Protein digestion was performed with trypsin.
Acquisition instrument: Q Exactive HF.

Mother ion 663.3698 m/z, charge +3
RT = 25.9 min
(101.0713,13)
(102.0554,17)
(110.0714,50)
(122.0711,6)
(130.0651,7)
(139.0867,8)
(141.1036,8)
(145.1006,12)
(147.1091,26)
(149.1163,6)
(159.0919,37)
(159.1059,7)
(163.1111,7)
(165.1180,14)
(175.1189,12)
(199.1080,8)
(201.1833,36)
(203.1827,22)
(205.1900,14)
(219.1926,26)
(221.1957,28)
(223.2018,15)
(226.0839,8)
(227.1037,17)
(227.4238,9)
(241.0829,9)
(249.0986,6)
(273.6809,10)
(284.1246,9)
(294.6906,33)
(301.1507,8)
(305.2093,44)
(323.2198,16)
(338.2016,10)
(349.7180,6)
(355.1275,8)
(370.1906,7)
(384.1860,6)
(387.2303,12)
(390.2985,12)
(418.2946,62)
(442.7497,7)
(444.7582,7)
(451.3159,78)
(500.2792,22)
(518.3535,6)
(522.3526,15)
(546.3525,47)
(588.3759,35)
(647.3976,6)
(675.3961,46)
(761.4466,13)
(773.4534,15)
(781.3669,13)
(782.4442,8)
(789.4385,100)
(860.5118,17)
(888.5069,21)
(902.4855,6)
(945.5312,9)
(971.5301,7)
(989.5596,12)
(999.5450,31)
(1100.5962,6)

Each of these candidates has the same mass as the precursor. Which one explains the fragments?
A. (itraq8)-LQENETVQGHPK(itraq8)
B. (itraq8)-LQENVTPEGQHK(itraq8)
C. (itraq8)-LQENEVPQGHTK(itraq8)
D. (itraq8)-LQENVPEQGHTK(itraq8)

Option: B; peptide: (itraq8)-LQENVTPEGQHK(itraq8).

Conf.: near certain, 99%
Peaks accounted for:
y(1): 451.3159
y(2): 588.3759
y(2)²⁺: 294.6906
y(4): 773.4534
y(4)²⁺: 387.2303
y(5): 902.4855
y(6): 999.5450
y(6)²⁺: 500.2792
y(7): 1100.5962
b(1): 418.2946
b(2): 546.3525
b(3): 675.3961
b(4): 789.4385
b(5): 888.5069
b(6): 989.5596
y(5)-H2O²⁺: 442.7497
b(6)-H2O: 971.5301
a(1): 390.2985
a(2): 518.3535
a(3): 647.3976
a(4): 761.4466
a(5): 860.5118
TP internal: 199.1080
PE internal: 227.1037
PEG internal: 284.1246
immonium Q: 101.0713
immonium E: 102.0554
immonium H: 110.0714
whole tag: 305.2093